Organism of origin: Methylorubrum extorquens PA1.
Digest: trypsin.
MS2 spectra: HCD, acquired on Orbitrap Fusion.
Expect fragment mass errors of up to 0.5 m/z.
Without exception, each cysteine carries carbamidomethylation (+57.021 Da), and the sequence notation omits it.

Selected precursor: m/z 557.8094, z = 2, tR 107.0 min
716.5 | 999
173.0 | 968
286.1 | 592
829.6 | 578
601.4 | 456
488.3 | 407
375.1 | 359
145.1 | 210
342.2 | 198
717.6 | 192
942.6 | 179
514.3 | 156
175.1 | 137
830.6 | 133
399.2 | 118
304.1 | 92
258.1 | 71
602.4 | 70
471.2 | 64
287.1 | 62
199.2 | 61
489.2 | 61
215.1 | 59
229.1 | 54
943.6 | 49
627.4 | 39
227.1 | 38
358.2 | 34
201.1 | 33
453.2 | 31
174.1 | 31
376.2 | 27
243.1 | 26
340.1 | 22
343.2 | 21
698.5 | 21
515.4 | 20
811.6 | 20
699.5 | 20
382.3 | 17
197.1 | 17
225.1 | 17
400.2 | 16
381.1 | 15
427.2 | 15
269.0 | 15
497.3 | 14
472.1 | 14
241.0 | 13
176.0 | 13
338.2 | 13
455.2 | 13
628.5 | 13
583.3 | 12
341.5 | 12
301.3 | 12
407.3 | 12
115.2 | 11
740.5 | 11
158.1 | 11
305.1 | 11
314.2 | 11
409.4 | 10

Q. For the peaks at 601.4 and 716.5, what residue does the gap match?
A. The gap equals 115.1 and corresponds to aspartate (D), which has a residue mass of 115.0.

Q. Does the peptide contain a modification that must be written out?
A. Reportable modification: yes; carbamylation on the N-terminus.

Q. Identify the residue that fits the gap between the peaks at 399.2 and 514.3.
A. They sit 115.1 apart, and that matches aspartate (D) (residue mass 115.0).

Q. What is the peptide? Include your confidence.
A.
- [Carbamyl]-EILDILAER (prob. 0.90)

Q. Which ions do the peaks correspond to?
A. 145.1 (a1), 173.0 (b1), 175.1 (y1), 258.1 (a2), 286.1 (b2), 304.1 (y2), 358.2 (y3-NH3), 375.1 (y3), 376.2 (y3 iso1), 399.2 (b3), 400.2 (b3 iso1), 471.2 (y4-NH3), 472.1 (y4-NH3 iso1), 488.3 (y4), 489.2 (y4 iso1), 514.3 (b4), 515.4 (b4 iso1), 601.4 (y5), 602.4 (y5 iso1), 627.4 (b5), 628.5 (b5 iso1), 698.5 (y6-H2O), 716.5 (y6), 717.6 (y6 iso1), 829.6 (y7), 830.6 (y7 iso1), 942.6 (y8), 943.6 (y8 iso1)